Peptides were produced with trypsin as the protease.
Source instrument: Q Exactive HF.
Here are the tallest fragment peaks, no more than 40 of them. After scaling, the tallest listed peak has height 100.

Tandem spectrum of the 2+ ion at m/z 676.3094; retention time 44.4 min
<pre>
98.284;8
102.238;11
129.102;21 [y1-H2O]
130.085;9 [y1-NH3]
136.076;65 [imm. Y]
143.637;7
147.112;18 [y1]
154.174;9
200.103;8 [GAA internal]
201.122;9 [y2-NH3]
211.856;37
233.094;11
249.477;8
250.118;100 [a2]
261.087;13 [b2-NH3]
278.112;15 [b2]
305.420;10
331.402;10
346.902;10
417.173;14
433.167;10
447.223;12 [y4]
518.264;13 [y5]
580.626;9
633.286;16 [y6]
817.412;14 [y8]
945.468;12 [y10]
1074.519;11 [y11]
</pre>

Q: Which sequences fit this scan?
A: NYEGAALDADNAK - 0.99

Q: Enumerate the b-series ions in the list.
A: b2.

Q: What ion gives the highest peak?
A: The ion at m/z 250.118 is a2, corresponding to the first 2 residues (NY), charge 1+, minus CO.

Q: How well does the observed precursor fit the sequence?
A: Using the theoretical m/z of 676.3099, one obtains an error of -0.7 ppm.